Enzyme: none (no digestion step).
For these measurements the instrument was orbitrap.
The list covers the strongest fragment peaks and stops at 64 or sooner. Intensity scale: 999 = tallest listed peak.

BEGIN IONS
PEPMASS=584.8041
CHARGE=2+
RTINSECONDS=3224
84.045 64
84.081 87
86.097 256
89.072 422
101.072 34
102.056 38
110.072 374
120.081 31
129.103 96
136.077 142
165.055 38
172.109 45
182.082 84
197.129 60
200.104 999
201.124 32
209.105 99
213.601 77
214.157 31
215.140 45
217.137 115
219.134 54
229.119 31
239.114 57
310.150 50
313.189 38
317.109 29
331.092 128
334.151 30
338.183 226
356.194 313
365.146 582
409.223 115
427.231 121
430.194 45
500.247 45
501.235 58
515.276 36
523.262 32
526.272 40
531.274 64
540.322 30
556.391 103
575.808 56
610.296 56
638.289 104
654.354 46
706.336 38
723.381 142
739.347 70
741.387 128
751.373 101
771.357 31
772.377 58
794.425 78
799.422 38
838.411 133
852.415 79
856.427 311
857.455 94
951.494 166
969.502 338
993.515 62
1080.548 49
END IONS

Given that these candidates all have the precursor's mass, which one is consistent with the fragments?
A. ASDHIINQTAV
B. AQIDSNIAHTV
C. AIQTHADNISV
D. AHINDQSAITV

Option B. Number of matched b and y ions: 2 for A, 11 for B, 3 for C and 3 for D.

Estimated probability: 99%
Identified fragments: 84.045 imm(Q-NH3) | 86.097 imm(L/I) | 101.072 imm(Q) | 110.072 imm(H) | 172.109 a2 | 200.104 b2 | 201.124 y2-H2O | 209.105 internal AH | 219.134 y2 | 229.119 internal ID | 239.114 internal HT | 310.150 internal AHT | 313.189 b3 | 317.109 internal DSN | 338.183 y3-H2O | 356.194 y3 | 409.223 y4-H2O | 427.231 y4 | 430.194 internal IDSN | 526.272 b10++ | 540.322 y5 | 654.354 y6 | 723.381 y7-H2O | 741.387 y7 | 838.411 y8-H2O | 856.427 y8 | 951.494 y9-H2O | 969.502 y9 | 1080.548 y10-NH3